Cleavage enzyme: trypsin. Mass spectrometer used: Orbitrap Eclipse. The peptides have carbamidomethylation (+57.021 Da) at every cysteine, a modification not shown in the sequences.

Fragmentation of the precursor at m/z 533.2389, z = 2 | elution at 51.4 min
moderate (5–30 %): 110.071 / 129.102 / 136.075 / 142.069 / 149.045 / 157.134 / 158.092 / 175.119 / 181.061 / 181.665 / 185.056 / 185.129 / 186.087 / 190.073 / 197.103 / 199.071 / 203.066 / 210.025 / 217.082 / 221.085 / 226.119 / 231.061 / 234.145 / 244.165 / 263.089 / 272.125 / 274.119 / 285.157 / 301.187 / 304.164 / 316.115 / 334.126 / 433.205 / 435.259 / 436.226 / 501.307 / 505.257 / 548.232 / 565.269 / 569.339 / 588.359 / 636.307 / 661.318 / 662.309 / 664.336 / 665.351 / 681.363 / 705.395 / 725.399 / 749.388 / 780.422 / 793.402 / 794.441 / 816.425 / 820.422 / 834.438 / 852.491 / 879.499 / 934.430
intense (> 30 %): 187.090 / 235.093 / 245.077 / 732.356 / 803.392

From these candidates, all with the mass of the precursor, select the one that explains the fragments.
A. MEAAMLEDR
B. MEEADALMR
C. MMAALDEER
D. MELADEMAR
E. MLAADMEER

MMAALDEER (C).

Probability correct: 99%
Peak annotations:
* 175.119 = y1 +R
* 304.164 = y2 +E
* 433.205 = y3 +E
* 548.232 = y4 +D
* 661.318 = y5 +L
* 732.356 = y6 +A
* 803.392 = y7 +A
* 934.430 = y8 +M
* 263.089 = b2 +MM
* 334.126 = b3 +A
* 158.092 = y1-NH3
* 245.077 = b2-H2O
* 316.115 = b3-H2O
* 235.093 = a2
* 157.134 = int AL-CO
* 185.129 = int AL
Likely also present: DDEGFTVGPK (2+), giving b2 231.061, y2 244.165, y3 301.187, y5 501.307, y7 705.395, y8 834.438